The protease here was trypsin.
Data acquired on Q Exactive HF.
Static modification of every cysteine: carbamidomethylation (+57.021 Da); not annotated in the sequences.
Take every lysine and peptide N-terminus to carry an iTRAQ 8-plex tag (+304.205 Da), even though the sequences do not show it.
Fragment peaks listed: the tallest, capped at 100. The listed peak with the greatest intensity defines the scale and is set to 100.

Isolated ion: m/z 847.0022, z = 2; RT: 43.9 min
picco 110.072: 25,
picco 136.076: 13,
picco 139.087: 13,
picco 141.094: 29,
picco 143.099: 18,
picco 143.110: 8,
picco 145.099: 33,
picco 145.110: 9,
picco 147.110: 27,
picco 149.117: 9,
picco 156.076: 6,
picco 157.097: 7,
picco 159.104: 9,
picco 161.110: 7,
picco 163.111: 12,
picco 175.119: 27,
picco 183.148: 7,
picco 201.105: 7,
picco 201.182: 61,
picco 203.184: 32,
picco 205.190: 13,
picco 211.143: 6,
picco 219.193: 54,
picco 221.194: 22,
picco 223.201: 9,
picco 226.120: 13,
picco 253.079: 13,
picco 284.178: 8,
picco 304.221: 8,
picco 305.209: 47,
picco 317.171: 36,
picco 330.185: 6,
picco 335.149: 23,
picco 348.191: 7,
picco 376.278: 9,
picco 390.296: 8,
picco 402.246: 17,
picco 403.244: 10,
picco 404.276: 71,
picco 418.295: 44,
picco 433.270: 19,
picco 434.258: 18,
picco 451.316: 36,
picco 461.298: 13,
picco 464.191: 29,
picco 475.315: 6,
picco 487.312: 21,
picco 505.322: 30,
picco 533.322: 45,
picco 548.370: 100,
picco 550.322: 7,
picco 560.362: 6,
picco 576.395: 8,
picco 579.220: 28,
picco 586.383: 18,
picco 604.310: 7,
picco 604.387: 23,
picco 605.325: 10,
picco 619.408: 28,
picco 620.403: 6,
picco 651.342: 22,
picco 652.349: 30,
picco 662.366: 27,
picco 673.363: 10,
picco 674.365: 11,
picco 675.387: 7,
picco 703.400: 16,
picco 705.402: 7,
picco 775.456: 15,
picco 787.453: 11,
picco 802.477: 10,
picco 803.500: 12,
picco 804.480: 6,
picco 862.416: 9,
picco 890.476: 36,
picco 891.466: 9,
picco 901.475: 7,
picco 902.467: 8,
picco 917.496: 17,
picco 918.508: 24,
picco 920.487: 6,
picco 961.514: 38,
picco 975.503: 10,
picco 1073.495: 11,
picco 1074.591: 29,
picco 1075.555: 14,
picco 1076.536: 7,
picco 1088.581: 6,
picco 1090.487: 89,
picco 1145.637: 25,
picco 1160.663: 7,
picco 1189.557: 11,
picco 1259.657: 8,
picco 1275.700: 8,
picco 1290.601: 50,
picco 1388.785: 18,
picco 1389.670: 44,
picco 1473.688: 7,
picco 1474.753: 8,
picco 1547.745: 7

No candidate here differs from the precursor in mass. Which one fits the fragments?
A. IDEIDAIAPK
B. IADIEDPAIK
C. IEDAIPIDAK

Option A.

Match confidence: 0.99
Ions assigned:
451.32 y1
548.37 y2
619.41 y3
1275.70 y9
418.30 b1
533.32 b2
662.37 b3
775.46 b4
890.48 b5
961.51 b6
1074.59 b7
1145.64 b8
390.30 a1
505.32 a2